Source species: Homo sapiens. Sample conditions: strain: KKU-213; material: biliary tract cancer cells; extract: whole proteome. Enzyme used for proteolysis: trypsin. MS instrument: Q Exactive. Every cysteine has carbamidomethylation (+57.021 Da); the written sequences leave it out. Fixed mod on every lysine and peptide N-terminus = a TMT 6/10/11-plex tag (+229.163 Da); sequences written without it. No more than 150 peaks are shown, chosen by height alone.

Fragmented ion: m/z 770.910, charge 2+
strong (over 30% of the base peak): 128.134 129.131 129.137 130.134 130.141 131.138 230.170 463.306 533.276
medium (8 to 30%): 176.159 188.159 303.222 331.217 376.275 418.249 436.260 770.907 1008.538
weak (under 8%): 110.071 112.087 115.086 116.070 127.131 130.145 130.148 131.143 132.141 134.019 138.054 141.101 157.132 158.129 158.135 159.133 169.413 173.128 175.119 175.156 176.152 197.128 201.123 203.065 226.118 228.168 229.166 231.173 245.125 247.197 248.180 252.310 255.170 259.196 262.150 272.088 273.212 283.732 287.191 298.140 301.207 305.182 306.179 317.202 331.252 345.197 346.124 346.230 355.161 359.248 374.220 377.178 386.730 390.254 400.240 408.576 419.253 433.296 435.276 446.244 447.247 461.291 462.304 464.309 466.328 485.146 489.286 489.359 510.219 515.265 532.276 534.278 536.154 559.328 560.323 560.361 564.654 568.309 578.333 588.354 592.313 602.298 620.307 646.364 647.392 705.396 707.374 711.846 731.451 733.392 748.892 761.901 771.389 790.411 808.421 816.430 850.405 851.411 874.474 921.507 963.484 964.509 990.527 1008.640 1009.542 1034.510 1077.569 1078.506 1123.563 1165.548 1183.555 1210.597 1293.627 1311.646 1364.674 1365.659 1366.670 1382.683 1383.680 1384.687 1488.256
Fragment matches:
  129.137 reporter
  130.134 reporter
  130.141 reporter
  131.138 reporter
  128.134 reporter
  129.131 reporter
  230.170 whole tag
  533.276 b3
  463.306 y2
  1008.538 y7
  331.217 b1
  418.249 b2
  376.275 y1
  770.907 p++
  303.222 a1
  1078.506 b8
  578.333 y3
  620.307 b4
  808.421 y5
  390.254 a2
  707.374 y4
  515.265 b3-H2O
  990.527 y7-H2O
  1123.563 y8
  705.396 a5
  231.173 whole tag 13C
  733.392 b5
  1210.597 y9
  131.143 reporter
  761.901 p-H2O++
  921.507 y6
  963.484 b7
  816.430 b6-H2O
  130.145 reporter
  464.309 y2 13C
  346.124 int(TED)
  534.278 b3 13C
  400.240 b2-H2O
  132.141 reporter 13C
  790.411 y5-H2O
  592.313 a4
  130.148 reporter
  1009.542 y7 13C
  602.298 b4-H2O
  560.323 y3-H2O
  173.128 int(SL-CO)
  419.253 b2 13C
  1165.548 b9
  127.131 reporter
  201.123 int(SL)
  203.065 int(SN(deam))
  359.248 y1-NH3
Call: TSN(deam)SLTEDSK
P(correct): 0.99
Modified residues: deamidation on N3; Formula: C58[13C]8H111N13[15N]2O26; Protein match: TP53-binding protein 1 (TP53BP1, Q12888); Protein positions: 859-868; Protein's organism: Homo sapiens; Neutral mass: 1539.805 Da; Stretches of unproven order: none